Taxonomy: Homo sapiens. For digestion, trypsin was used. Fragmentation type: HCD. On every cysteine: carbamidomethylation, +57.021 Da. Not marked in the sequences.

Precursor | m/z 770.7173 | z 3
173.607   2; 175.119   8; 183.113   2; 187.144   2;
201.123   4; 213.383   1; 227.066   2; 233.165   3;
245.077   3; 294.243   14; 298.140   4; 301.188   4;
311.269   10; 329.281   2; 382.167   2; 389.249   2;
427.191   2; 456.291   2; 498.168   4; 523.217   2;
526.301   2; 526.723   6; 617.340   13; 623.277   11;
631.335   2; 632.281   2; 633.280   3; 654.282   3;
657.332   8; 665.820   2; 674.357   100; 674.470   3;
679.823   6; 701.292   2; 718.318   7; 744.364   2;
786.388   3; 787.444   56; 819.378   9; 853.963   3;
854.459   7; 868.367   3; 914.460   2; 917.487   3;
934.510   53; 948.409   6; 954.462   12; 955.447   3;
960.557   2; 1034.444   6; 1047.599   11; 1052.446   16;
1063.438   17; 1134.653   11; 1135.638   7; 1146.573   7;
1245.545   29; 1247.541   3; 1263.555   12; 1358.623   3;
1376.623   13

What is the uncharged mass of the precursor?
2309.130 Da, from (m/z − 1.00728) × 3.

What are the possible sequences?
KSQDQMTEDLSLFLGNNTIR
Est. probability: 99%
Could also be: -

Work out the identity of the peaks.
175.119 y1+
183.113 internal LS-H2O
201.123 internal LS
227.066 internal ED-H2O
245.077 internal ED
389.249 y3+
523.217 b9-H2O++
617.340 y5+
623.277 b11-H2O++
632.281 b11++
657.332 y6-NH3+
674.357 y6+
679.823 b12-H2O++
701.292 b6-NH3+
718.318 b6+
787.444 y7+
819.378 b7+
917.487 y8-NH3+
934.510 y8+
948.409 b8+
1047.599 y9+
1063.438 b9+
1245.545 b11-H2O+
1263.555 b11+
1358.623 b12-H2O+
1376.623 b12+

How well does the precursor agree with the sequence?
The deviation from the calculated m/z of 770.7180 is -0.9 ppm.

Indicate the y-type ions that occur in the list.
y1, y3, y5, y6, y7, y8 and y9.

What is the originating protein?
Zinc finger CCCH domain-containing protein 14 (ZC3H14, Q6PJT7), residues 42 to 61.